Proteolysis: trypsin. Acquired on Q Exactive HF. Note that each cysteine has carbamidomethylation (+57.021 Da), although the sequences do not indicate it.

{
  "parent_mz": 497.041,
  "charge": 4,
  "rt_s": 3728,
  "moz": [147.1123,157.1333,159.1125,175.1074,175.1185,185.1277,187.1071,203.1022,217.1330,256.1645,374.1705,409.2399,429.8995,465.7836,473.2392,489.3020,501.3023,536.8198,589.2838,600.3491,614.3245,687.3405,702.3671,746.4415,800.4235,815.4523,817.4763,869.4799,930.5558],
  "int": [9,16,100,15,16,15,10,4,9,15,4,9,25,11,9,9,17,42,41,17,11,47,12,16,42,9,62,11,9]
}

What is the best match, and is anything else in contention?
SVNRTELIAAIAEKAGLTK
Assignment confidence: 0.99

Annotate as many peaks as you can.
y1+ (147.1123); y5+ (489.3020); y7+ (746.4415); y8+ (817.4763); y8++ (409.2399); y9+ (930.5558); y9++ (465.7836); y10++ (501.3023); y11++ (536.8198); y17+++ (600.3491); b2+ (187.1071); b6+ (687.3405); b7+ (800.4235); a2+ (159.1125); internal IA-CO (157.1333); internal IA (185.1277); internal IAA (256.1645)

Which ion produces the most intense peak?
m/z 159.1125 is due to a2+, that is, the first 2 residues (SV), charge 1+, minus CO.

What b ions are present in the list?
b2, b6 and b7.

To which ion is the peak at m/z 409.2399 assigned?
The ion observed at m/z 409.2399 is y8++. It represents the last 8 residues (AEKAGLTK), charge 2+.

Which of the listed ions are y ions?
y1, y5, y7, y8, y9, y10, y11 and y17.